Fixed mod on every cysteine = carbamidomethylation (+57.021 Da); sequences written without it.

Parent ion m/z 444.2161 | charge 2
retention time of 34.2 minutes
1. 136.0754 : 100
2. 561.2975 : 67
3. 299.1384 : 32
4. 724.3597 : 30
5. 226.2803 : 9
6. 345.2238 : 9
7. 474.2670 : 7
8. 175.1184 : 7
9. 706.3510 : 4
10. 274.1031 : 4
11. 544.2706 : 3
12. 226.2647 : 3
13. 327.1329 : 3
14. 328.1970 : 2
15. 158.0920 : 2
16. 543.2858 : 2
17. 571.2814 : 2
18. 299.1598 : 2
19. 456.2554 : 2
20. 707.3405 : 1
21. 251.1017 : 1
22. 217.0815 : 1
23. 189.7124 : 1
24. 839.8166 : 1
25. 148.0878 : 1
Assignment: YYSEGIR [almost certain]
Modified residues: none
Calculated mass: 886.4185 Da
Mass error: -0.9 ppm
Share of listed intensity explained: 94%
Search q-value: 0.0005
Source protein: DNA-directed RNA polymerase subunit beta'' (rpoC2, Q7PCJ6)
Protein's organism: Chlamydomonas reinhardtii
Observed mass: 886.418 Da
Fragment annotation:
mz,ion
136.08,immonium Y
158.09,y1-NH3
175.12,y1
217.08,internal SE
251.10,internal YS
274.10,internal SEG
299.14,a2
327.13,b2
328.20,y3-NH3
345.22,y3
456.26,y4-H2O
474.27,y4
543.29,y5-H2O
544.27,y5-NH3
561.30,y5
706.35,y6-H2O
707.34,y6-NH3
724.36,y6

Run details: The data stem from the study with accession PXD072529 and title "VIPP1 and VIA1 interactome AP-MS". Species in the dataset: Synechocystis sp. PCC 6803 and Chlamydomonas reinhardtii. The study identifies interaction partners of the chloroplast protein VIA1 and the thylakoid remodelling factor VIPP1, using FLAG and anti-VIPP1 co-immunoprecipitation with mass spectrometry in Chlamydomonas reinhardtii under standard and high light, in wild type and via1 backgrounds, with bead-only or untagged controls. A FLAG IP of a tagged VIA1 ortholog in Synechocystis sp. PCC 6803 tests conservation. Experimental condition: extract: co-immunoprecipitation eluate, in-gel trypsin digest. Protease used: trypsin. Frag. method: HCD.